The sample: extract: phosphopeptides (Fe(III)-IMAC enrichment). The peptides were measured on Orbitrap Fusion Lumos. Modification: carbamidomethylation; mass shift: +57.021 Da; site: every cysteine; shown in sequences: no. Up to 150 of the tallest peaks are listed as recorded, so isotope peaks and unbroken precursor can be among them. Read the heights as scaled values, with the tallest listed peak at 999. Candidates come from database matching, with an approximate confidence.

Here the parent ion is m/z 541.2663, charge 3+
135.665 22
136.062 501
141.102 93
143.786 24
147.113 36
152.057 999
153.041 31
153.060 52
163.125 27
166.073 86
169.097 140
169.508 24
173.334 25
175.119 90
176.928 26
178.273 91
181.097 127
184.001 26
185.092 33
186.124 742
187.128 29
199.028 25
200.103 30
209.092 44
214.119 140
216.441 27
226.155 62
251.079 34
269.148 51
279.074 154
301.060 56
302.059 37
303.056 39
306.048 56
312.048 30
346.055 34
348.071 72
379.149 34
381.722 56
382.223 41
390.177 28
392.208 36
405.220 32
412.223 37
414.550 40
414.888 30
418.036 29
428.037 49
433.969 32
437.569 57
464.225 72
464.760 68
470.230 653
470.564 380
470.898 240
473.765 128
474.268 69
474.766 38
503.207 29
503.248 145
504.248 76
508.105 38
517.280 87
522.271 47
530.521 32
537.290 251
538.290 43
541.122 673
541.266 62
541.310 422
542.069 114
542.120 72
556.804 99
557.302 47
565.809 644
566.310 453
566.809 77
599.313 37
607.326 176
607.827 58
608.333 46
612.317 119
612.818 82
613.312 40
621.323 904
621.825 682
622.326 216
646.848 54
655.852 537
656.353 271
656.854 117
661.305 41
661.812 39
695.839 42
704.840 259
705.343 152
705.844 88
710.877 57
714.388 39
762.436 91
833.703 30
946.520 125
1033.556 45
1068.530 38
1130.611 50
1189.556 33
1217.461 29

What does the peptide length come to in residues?
14 amino acid residues.

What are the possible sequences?
#1 NVPT(+79.97)PSPSPKPQHR	0.99

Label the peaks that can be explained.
{"175.119": "y1+", "537.290": "y4+", "269.148": "y4++", "762.436": "y6+", "381.722": "y6++", "946.520": "y8+", "473.765": "y8++", "1033.556": "y9+", "517.280": "y9++", "1130.611": "y10+", "565.809": "y10++", "704.840": "y12++", "470.230": "y12+++", "503.248": "y13+++", "214.119": "b2+", "464.760": "y8-H2O++", "556.804": "y10-H2O++", "607.326": "y11-H3PO4++", "655.852": "y12-H3PO4++", "695.839": "y12-H2O++", "186.124": "a2+", "541.266": "p+++", "187.128": "a2+ 13C", "382.223": "y6++ 13C", "470.564": "y12+++ 13C", "470.898": "y12+++ 13C2", "474.268": "y8++ 13C", "474.766": "y8++ 13C2", "538.290": "y4+ 13C", "557.302": "y10-H2O++ 13C", "566.310": "y10++ 13C", "566.809": "y10++ 13C2", "607.827": "y11-H3PO4++ 13C", "608.333": "y11-H3PO4++ 13C2", "656.353": "y12-H3PO4++ 13C", "656.854": "y12-H3PO4++ 13C2", "705.343": "y12++ 13C", "705.844": "y12++ 13C2"}